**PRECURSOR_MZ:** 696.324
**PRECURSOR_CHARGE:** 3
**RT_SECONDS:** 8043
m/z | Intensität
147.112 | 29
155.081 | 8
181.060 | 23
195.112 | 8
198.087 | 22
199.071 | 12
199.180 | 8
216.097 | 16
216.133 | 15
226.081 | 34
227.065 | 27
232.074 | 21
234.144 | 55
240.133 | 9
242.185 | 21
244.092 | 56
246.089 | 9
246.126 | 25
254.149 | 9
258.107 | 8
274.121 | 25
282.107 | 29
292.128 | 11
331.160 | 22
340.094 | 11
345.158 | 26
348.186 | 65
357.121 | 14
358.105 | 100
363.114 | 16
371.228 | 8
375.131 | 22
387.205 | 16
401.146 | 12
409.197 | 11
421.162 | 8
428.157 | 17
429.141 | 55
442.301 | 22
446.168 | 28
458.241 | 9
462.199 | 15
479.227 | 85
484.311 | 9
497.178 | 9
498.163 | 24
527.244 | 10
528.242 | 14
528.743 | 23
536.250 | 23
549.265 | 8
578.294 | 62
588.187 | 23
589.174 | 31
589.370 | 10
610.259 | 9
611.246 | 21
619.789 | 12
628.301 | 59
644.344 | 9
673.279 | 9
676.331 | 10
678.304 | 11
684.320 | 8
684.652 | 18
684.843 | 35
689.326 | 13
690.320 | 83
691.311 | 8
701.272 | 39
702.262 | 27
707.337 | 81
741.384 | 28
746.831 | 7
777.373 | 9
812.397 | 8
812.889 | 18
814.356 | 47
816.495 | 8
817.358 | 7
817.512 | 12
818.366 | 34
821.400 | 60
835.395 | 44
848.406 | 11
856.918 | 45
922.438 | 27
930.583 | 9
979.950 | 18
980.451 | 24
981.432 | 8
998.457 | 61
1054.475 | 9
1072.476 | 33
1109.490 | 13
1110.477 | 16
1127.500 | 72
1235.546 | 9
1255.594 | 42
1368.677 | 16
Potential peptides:
  QDMAC(+57.02)LLKEYQEVMNSK - secure
Chemical formula: C87H143N23O30S3 | Observed mass: 2085.950 Da
Identified fragments: {"147.112": "y1+", "216.097": "a2+", "216.133": "y2-H2O+", "226.081": "b2-H2O+", "227.065": "b2-NH3+", "232.074": "AC(+57.02) internal", "234.144": "y2+", "242.185": "LK internal", "244.092": "b2+", "246.089": "MN internal", "246.126": "C(+57.02)L-CO internal", "258.107": "QE internal", "274.121": "C(+57.02)L internal", "292.128": "YQ internal", "331.160": "y3-NH3+", "345.158": "AC(+57.02)L internal", "348.186": "y3+", "357.121": "b3-H2O+", "358.105": "b3-NH3+", "363.114": "MAC(+57.02) internal", "371.228": "LKE internal", "375.131": "b3+", "387.205": "C(+57.02)LL internal", "409.197": "y7-H2O++", "428.157": "b4-H2O+", "429.141": "b4-NH3+", "446.168": "b4+", "458.241": "AC(+57.02)LL internal", "462.199": "y4-NH3+", "479.227": "y4+", "484.311": "LLKE internal", "536.250": "b9-H2O++", "549.265": "KEYQ internal", "578.294": "y5+", "588.187": "b5-H2O+", "589.174": "b5-NH3+", "619.789": "y10-NH3++", "628.301": "y10++", "676.331": "y11-NH3++", "684.843": "y11++", "689.326": "y6-H2O+", "690.320": "precursor-H2O+++", "701.272": "b6-H2O+", "702.262": "b6-NH3+", "707.337": "y6+", "741.384": "y12++", "812.397": "y13-H2O++", "812.889": "y13-NH3++", "814.356": "b7-H2O+", "818.366": "y7-NH3+", "821.400": "y13++", "835.395": "y7+", "848.406": "y14-NH3++", "856.918": "y14++", "922.438": "y15++", "979.950": "y16++", "980.451": "y8-H2O+", "981.432": "y8-NH3+", "998.457": "y8+", "1072.476": "b9-NH3+", "1109.490": "y9-H2O+", "1110.477": "y9-NH3+", "1127.500": "y9+", "1235.546": "b10-NH3+", "1255.594": "y10+", "1368.677": "y11+"}

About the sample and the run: The study covers Homo sapiens and Mus musculus. The peptides come from proteins digested with trypsin. The mass spectrometer was Q Exactive.